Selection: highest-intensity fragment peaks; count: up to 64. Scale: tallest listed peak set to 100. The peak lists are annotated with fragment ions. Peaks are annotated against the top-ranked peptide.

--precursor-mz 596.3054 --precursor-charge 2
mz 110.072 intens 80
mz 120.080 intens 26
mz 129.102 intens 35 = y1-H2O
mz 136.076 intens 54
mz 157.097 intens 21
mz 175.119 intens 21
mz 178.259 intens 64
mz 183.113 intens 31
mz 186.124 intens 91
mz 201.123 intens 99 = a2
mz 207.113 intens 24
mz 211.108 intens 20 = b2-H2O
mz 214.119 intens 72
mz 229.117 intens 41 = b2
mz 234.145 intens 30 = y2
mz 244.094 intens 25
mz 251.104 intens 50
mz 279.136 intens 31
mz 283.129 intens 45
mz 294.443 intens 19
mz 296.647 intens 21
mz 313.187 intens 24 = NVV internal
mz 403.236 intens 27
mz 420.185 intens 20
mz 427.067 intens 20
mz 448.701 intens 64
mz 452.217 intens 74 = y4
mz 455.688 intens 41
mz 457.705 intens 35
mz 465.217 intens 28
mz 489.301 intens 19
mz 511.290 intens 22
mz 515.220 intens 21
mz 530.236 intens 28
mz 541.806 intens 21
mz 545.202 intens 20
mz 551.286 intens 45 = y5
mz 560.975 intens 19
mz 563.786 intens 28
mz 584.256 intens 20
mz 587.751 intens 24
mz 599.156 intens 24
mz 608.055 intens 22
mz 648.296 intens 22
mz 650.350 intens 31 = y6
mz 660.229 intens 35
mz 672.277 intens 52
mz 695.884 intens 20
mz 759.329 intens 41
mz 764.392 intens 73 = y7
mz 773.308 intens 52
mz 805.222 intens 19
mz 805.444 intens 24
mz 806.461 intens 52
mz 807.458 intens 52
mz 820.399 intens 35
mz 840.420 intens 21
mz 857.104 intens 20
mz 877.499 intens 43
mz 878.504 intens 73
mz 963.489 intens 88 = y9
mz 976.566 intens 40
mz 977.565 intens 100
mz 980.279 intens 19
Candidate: EVAQNVVSMSK
Match probability: 99%
Chemical formula: C49H86N14O18S | Error: -0.2 ppm | Bond coverage: 6 of 10 | Source protein: N-myc-interactor (NMI, Q13287) | Residues: 113-123 | Neutral mass: 1190.596 Da

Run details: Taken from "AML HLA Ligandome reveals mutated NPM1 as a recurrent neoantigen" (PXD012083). Source organism: Homo sapiens. Recorded for this sample: clinical group: acute myeloid leukemia; extract: HLA-bound peptides (immunoprecipitation). Enzyme field: none; sample not digested. The peptide ions were fragmented by HCD.